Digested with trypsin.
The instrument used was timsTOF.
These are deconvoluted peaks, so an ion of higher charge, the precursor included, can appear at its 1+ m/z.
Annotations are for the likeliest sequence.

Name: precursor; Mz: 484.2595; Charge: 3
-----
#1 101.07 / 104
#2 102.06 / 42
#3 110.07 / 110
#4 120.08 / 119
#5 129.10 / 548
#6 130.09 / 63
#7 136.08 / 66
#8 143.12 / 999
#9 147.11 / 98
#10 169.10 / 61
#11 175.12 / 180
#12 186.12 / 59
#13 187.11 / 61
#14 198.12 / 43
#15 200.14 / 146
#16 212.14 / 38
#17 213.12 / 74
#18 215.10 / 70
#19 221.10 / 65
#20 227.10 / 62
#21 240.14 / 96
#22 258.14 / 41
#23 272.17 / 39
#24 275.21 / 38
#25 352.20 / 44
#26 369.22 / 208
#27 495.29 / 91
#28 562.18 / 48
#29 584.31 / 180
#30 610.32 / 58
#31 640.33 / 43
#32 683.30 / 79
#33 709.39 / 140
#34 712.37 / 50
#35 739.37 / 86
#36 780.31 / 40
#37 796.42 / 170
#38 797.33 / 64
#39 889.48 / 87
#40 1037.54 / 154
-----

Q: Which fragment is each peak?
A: 175.12 (y1), 272.17 (y2), 369.22 (y3), 584.31 (y5), 712.37 (y6), 1037.54 (y9), 215.10 (b2), 640.33 (b6), 352.20 (y3-NH3), 610.32 (y11-NH3^2+), 187.11 (a2), 258.14 (a3), 101.07 (imm(Q)), 102.06 (imm(E))

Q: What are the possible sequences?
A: VDAKPEVQSQPPR
Estimated confidence: 99%
Lower-ranked matches: none close